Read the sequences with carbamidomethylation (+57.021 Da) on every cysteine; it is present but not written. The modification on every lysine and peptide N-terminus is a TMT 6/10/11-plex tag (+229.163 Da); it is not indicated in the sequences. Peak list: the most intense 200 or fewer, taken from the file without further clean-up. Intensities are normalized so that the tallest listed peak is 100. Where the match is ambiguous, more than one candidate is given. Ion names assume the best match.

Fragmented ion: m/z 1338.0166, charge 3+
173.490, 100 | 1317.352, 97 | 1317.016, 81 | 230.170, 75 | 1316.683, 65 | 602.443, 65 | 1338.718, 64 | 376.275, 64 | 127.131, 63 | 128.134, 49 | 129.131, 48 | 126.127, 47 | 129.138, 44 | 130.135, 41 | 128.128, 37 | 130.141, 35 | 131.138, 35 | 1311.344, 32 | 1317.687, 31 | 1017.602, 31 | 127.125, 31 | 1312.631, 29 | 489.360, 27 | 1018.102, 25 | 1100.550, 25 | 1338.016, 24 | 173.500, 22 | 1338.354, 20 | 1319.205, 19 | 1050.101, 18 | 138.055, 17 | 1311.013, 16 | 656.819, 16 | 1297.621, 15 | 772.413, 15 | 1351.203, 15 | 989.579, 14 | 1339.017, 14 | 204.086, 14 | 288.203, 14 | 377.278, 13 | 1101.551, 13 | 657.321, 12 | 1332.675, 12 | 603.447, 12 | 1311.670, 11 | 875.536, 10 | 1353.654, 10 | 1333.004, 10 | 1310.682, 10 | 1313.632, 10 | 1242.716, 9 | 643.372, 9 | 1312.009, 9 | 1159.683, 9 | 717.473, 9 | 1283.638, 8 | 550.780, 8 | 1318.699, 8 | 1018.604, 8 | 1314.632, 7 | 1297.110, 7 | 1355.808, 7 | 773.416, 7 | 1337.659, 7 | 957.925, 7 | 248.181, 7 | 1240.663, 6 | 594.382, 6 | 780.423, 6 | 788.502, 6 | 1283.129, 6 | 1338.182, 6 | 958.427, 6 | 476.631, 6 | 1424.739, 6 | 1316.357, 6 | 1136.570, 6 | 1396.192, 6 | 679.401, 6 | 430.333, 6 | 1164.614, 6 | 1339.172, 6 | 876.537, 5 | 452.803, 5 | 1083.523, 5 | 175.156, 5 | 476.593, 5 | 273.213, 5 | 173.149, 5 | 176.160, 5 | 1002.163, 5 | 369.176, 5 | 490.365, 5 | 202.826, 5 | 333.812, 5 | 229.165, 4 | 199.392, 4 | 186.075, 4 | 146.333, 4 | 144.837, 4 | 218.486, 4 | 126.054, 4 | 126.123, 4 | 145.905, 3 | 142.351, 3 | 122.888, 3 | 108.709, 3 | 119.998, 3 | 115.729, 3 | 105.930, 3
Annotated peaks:
p-CH4SO^3 iso2 1317.352
p-CH4SO^3 iso1 1317.016
tag ion 230.170
p-CH4SO^3 1316.683
y3 602.443
y1 376.275
reporter 127.131
reporter 128.134
reporter 129.131
reporter 126.127
reporter 129.138
reporter 130.135
reporter 128.128
reporter 130.141
reporter 131.138
p-CH4SO^3 iso3 1317.687
reporter 127.125
b9 1312.631
y2 489.360
b7 1100.550
p^3 1338.016
p^3 iso1 1338.354
b9^2 656.819
b19^2 iso1 1297.621
b4 772.413
y7 989.579
y1 iso1 377.278
b7 iso1 1101.551
b9^2 iso1 657.321
y3 iso1 603.447
y6 875.536
b20^2 1353.654
b9 iso1 1313.632
y10-CH4SO 1242.716
b3 643.372
y9 1159.683
y4 717.473
b7^2 550.780
b9 iso2 1314.632
b19^2 1297.110
y11-CH4SO 1355.808
b4 iso1 773.416
b15^2 957.925
y5 788.502
b15^2 iso1 958.427
b16^2 1136.570
internal KSAY 679.401
y6 iso1 876.537
b7-NH3 1083.523
y2 iso1 490.365
reporter 126.123
Candidate sequences:
1. QREEQAEPDGTEEADKSAYLM[+15.9949]GLNSADLLK (99%)
Elemental formula: C162[13C]12H282N41[15N]3O61S
Monoisotopic mass: 4011.0351 Da
Precursor error: -1.8 ppm
Bonds covered: 16 of 29
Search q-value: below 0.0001
Precursor neutral mass: 4011.028 Da

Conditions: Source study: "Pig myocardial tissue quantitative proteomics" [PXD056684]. Sample: Sus scrofa domesticus. Conditions of this sample: strain: Large White; material: myocardial tissue. Proteins were subjected to digestion with trypsin. Spectra from Orbitrap Fusion, fragmentation method HCD.